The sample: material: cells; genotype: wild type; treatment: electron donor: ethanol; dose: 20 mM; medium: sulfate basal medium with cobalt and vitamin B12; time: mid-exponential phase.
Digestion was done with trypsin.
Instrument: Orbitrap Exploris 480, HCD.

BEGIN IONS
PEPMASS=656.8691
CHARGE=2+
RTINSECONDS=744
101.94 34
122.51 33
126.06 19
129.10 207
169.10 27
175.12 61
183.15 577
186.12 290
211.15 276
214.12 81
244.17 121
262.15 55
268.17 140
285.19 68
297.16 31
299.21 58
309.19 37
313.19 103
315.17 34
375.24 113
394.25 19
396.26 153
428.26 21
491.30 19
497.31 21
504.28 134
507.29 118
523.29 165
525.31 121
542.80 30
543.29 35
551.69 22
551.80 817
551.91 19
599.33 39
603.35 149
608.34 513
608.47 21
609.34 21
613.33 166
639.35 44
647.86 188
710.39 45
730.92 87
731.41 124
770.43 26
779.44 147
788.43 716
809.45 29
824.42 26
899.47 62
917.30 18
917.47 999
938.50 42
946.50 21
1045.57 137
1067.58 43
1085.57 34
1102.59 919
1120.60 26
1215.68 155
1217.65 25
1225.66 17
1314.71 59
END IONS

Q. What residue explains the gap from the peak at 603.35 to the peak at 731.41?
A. The peaks are 128.06 apart, matching glutamine (Q) with residue mass 128.06.

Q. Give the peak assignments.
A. {"y1": 175.12, "y2": 262.15, "y3": 375.24, "y4": 504.28, "y5": 603.35, "y6": 731.41, "y7": 788.43, "y8": 917.47, "y9": 1045.57, "y9²⁺": 523.29, "y10": 1102.59, "y10²⁺": 551.80, "y11": 1215.68, "y11²⁺": 608.34, "b2": 211.15, "b3": 268.17, "b4": 396.26, "b5": 525.31, "b7": 710.39, "b9": 938.50, "y8-H2O": 899.47, "y10-NH3": 1085.57, "y10-H2O²⁺": 542.80, "y10-NH3²⁺": 543.29, "y11-H2O²⁺": 599.33, "b5-H2O": 507.29, "b11-H2O": 1120.60, "a2": 183.15, "a5": 497.31, "parent-H2O²⁺": 647.86, "GK internal": 186.12, "GKE-H2O internal": 297.16, "LGK internal": 299.21, "GKE internal": 315.17, "LGKE internal": 428.26}

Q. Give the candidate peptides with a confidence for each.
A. PLGKEGQVELSR (confidence 0.99)

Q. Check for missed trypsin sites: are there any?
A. Missed cleavage count: 1; located after K4.

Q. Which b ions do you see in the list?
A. b2, b3, b4, b5, b7 and b9.

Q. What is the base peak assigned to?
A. The annotation at m/z 917.47 is y8, which stands for the last 8 residues (EGQVELSR), charge 1+.